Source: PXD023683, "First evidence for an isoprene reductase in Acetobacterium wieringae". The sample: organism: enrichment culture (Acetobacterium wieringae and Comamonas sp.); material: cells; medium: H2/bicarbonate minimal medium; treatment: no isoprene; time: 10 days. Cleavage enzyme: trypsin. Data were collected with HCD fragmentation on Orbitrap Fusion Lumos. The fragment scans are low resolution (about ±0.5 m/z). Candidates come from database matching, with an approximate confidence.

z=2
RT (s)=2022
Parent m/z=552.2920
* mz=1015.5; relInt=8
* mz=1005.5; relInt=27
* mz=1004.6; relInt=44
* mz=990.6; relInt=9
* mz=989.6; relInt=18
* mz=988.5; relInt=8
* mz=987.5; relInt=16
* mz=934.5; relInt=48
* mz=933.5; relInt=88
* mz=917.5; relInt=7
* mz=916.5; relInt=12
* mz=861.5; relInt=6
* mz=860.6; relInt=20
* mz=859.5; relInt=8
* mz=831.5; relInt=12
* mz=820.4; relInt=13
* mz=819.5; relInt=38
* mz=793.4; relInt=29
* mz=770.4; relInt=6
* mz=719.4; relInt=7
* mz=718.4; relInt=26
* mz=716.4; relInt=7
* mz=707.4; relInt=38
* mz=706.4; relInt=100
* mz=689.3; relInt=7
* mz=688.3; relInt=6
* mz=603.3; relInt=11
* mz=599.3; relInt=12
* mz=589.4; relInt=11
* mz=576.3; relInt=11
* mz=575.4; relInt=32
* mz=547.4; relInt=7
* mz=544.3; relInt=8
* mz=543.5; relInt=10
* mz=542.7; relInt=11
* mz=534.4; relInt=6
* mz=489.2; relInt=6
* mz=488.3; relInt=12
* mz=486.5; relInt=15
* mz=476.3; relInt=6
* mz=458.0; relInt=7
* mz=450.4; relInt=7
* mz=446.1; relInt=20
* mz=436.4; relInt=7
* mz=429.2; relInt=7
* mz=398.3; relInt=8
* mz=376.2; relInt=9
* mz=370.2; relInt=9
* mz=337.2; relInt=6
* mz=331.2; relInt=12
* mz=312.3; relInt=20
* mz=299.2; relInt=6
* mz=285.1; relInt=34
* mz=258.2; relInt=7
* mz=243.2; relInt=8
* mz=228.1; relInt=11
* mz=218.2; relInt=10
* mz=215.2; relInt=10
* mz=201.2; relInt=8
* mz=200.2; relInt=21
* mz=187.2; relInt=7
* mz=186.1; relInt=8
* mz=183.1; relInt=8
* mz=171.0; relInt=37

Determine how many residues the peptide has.
Length: 10 residues.

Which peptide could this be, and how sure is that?
VANLMEDIAK (prob. 99%)

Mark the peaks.
218.2 = y2 +AK | 331.2 = y3 +I | 575.4 = y5 +ED | 706.4 = y6 +M | 819.5 = y7 +L | 933.5 = y8 +N | 1004.6 = y9 +A | 171.0 = b2 +VA | 285.1 = b3 +N | 398.3 = b4 +L | 200.2 = y2-H2O | 429.2 = y4-NH3 | 688.3 = y6-H2O | 689.3 = y6-NH3 | 916.5 = y8-NH3 | 987.5 = y9-NH3 | 370.2 = a4 | 543.5 = prec-H2O²⁺ | 576.3 = y5 isotope | 707.4 = y6 isotope | 820.4 = y7 isotope | 917.5 = y8-NH3 isotope | 934.5 = y8 isotope | 988.5 = y9-NH3 isotope | 1005.5 = y9 isotope